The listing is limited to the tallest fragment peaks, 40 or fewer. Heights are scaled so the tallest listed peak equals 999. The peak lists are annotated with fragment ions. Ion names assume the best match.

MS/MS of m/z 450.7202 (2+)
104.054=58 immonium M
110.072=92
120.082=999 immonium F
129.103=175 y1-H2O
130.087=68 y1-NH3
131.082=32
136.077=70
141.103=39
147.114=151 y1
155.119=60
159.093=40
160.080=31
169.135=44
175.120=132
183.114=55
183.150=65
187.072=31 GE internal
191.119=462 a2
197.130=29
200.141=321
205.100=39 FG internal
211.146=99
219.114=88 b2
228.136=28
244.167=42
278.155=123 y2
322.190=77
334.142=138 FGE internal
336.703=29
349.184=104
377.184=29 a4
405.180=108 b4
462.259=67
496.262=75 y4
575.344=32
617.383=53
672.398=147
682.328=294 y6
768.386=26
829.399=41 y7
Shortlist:
#1 AFGEFAMK (near certain, 99%)
Modified residues: none | Formula: C42H61N9O11S | Bonds covered: 5 of 7 | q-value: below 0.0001

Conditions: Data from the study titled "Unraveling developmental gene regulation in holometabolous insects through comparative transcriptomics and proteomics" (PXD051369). Derived from Bombyx mori. Recorded for this sample: material: whole animal; time: egg, freshly laid (white); stage: egg. The sample was digested using trypsin. The mass spectrometer used was Orbitrap Exploris 480, with HCD as the fragmentation method.